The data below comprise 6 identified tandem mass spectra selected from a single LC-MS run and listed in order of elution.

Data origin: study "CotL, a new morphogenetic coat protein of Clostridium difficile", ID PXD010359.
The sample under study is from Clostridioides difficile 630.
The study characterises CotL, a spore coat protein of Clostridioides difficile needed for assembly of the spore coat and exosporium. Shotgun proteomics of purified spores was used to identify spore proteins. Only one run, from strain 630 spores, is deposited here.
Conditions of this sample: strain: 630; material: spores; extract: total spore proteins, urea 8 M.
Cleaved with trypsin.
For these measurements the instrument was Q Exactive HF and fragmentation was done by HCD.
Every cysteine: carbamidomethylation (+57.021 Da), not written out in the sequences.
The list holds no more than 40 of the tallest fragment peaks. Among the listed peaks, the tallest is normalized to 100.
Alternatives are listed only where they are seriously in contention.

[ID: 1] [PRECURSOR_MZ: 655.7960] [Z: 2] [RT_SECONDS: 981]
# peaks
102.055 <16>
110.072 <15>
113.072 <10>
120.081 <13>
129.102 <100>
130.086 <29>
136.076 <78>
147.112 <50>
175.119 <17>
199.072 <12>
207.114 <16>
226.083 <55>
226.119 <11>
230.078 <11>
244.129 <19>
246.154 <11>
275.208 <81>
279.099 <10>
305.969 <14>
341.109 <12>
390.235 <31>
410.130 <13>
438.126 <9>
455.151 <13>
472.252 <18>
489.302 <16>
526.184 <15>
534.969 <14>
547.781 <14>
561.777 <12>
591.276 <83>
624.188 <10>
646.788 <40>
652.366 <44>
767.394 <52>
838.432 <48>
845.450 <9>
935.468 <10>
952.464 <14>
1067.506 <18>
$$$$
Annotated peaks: y1+ (147.112), y2+ (275.208), y3+ (390.235), y4+ (489.302), y5+ (652.366), y6+ (767.394), y7+ (838.432), y8+ (952.464), y9+ (1067.506), y10++ (591.276), y1-H2O+ (129.102), y1-NH3+ (130.086), b2-H2O+ (226.083), b3-H2O+ (341.109), b4-H2O+ (455.151), b5-H2O+ (526.184), a1+ (102.055), precursor-H2O++ (646.788), internal-ND (230.078), internal-DK (244.129), internal-DY (279.099), imm Y (136.076)
Proposed peptide: ENDNADYVDKK (confident)
Formula: C54H83N15O23; From protein: Phosphoribosylformylglycinamidine cyclo-ligase (purG, Q18CW2); Species: Clostridioides difficile

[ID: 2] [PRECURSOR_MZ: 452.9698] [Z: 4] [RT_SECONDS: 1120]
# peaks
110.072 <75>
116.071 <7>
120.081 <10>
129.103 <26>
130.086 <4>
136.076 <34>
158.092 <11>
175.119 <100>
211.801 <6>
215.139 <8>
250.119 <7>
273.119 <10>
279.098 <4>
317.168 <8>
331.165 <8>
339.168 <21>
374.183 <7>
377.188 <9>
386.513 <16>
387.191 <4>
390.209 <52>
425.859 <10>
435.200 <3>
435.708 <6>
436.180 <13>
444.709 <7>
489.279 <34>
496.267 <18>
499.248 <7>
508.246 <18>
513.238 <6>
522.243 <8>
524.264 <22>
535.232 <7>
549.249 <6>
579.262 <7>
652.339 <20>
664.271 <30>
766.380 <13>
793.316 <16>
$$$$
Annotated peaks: y1+ (175.119), y3+ (390.209), y4+ (489.279), y5+ (652.339), y6+ (766.380), b3+ (377.188), b4+ (524.264), b5++ (331.165), b9++ (522.243), b10++ (579.262), b10+++ (386.513), y1-NH3+ (158.092), b8-H2O++ (444.709), b9-H2O++ (513.238), a4+ (496.267), imm H (110.072), imm F (120.081), imm Y (136.076)
Proposed peptide: RYGFHGTSHNYVSQR (confident)
Formula: C79H113N27O23; From protein: Acetate kinase (ackA, Q18B36); Species: Clostridioides difficile

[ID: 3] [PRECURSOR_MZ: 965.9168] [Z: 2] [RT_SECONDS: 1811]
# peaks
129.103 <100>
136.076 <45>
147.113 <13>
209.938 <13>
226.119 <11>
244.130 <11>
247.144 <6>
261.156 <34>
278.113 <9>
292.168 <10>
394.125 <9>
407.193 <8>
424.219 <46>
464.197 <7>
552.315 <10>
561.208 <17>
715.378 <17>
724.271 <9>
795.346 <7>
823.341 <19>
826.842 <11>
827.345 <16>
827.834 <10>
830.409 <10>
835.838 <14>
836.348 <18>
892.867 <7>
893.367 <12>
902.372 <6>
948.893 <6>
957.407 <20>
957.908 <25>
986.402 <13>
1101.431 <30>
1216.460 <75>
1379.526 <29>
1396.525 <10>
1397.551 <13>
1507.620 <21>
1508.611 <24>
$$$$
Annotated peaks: y1+ (147.113), y2+ (261.156), y3+ (424.219), y4+ (552.315), y5+ (715.378), y6+ (830.409), b4+ (561.208), b5+ (724.271), b6+ (823.341), b7+ (986.402), b8+ (1101.431), b9+ (1216.460), b10+ (1379.526), b11+ (1507.620), b12++ (835.838), b13++ (892.867), y1-H2O+ (129.103), y2-NH3+ (244.130), y3-NH3+ (407.193), b12-H2O++ (826.842), a6+ (795.346), precursor-NH3++ (957.407), internal-YN (278.113), internal-YK (292.168), internal-YDD (394.125), imm Y (136.076), b12-H2O++ 13C (827.345), b13++ 13C (893.367), precursor-NH3++ 13C (957.908), b11+ 13C (1508.611)
Proposed peptide: CERDYVYDDYKYNK (confident)
Formula: C85H119N21O29S

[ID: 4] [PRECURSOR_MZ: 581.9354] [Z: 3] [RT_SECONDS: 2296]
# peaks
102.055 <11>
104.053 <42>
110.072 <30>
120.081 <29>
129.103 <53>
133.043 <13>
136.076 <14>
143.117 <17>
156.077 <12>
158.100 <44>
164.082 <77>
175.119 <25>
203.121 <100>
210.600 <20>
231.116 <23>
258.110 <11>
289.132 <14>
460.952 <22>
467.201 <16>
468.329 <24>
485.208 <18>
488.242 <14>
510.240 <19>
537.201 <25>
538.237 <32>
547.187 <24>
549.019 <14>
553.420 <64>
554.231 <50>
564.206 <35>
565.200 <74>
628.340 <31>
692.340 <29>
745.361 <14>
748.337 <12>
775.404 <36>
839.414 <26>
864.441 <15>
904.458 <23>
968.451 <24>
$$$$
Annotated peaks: y1+ (175.119), y6+ (692.340), y7+ (839.414), y8+ (968.451), b2+ (231.116), y6-CH4SO+ (628.340), y8-CH4SO+ (904.458), y12-H2O++ (748.337), a2+ (203.121), internal-GAE (258.110), imm E (102.055), imm M (104.053), imm F (120.081), imm C(cam) (133.043)
Proposed peptide: MVEQCKEFGAEM(ox)LR (fairly confident)
Formula: C72H118N20O24S3; From protein: Thioredoxin reductase (trxB3, Q185M7); Species: Clostridioides difficile

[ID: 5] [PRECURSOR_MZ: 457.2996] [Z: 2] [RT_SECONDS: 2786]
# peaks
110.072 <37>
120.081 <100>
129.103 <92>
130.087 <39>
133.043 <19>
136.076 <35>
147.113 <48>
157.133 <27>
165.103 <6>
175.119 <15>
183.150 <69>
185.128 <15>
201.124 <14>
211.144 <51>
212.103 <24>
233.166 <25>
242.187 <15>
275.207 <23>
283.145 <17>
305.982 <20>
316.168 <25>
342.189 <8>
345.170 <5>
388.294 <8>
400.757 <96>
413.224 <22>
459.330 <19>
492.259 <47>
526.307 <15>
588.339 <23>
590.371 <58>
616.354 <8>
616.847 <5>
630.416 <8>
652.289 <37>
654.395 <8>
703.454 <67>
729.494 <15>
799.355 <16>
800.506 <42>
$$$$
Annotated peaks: y1+ (147.113), y2+ (275.207), y3+ (388.294), y4+ (459.330), y5+ (590.371), y6+ (703.454), y7+ (800.506), y7++ (400.757), b2+ (211.144), b5+ (526.307), y1-H2O+ (129.103), y1-NH3+ (130.087), a2+ (183.150), internal-AL-CO (157.133), internal-AL (185.128), internal-LK (242.187), internal-LMA (316.168), internal-PLMA (413.224)
Proposed peptide: LPLMALKK (confident)
Formula: C43H80N10O9S; From protein: Oxidoreductase (CD630_31910, Q181V5); Species: Clostridioides difficile

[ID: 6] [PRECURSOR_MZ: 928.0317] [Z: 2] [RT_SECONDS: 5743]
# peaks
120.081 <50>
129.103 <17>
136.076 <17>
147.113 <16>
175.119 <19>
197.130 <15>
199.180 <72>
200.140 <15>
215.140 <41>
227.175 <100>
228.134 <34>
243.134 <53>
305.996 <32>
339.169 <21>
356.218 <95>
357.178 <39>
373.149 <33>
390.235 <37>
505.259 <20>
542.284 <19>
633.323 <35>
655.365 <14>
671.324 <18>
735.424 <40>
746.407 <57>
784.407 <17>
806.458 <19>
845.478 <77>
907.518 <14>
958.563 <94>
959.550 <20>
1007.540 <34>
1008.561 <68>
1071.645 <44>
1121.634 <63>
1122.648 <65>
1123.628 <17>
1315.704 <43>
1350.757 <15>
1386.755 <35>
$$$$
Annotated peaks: y1+ (147.113), y4+ (390.235), y5+ (505.259), y6+ (633.323), y7+ (746.407), y8+ (845.478), y9+ (958.563), y10+ (1071.645), y12+ (1315.704), y13+ (1386.755), b2+ (227.175), b3+ (356.218), b6+ (655.365), b7+ (784.407), y1-H2O+ (129.103), a2+ (199.180), internal-LE-CO (215.140), internal-LE (243.134), internal-LQD (357.178)
Proposed peptide: ILELADEIIVLQDGSVK (fairly confident)
Formula: C83H143N19O28; From protein: ABC-type transport system, ATP-binding protein (CD630_36080, Q181L0); Species: Clostridioides difficile